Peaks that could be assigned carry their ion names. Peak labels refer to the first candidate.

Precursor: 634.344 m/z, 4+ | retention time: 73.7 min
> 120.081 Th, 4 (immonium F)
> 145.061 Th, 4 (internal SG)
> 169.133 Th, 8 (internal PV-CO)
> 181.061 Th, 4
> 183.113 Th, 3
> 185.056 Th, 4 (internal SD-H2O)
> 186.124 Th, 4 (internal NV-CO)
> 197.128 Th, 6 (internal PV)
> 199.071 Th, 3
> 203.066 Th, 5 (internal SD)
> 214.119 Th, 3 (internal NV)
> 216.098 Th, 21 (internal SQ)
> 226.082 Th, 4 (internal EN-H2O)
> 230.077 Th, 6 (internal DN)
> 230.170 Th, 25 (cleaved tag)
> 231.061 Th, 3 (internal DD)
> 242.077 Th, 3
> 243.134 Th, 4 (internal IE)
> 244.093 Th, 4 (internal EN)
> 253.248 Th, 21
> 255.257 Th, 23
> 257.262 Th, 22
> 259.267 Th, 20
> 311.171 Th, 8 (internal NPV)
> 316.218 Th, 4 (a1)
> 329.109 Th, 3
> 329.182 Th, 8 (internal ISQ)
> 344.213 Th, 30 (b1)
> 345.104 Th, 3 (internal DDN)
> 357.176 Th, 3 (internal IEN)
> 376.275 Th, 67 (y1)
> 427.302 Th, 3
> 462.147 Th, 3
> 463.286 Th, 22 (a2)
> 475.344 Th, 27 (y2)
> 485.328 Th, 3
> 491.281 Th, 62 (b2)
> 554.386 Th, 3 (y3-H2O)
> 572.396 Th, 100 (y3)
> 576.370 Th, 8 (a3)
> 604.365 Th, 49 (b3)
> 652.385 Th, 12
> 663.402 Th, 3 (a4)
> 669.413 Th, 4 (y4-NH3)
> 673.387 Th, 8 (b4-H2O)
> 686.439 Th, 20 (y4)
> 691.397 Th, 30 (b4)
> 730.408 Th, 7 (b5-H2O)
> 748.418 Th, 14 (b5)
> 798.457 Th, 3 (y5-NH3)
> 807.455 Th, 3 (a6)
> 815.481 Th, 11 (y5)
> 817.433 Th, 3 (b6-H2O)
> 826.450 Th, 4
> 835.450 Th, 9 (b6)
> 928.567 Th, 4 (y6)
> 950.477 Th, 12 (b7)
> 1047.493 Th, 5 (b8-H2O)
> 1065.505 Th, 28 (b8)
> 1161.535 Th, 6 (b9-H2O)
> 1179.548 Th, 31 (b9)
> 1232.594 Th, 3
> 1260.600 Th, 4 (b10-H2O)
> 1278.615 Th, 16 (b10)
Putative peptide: (+229.16)-NFLSGSDDNVISQIENPVK(+229.16) [firm, 99%]
Theoretical neutral mass: 2533.3430 Da
Backbone bonds with an ion: 16 of 18
Order not fixed by the main ion series: I11-Q13

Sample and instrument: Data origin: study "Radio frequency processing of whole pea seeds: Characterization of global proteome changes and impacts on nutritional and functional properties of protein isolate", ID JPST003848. Sample: Lathyrus oleraceus subsp. oleraceus. Experimental condition: material: seed protein isolate. Proteins were proteolysed with trypsin. These spectra were measured on Q Exactive.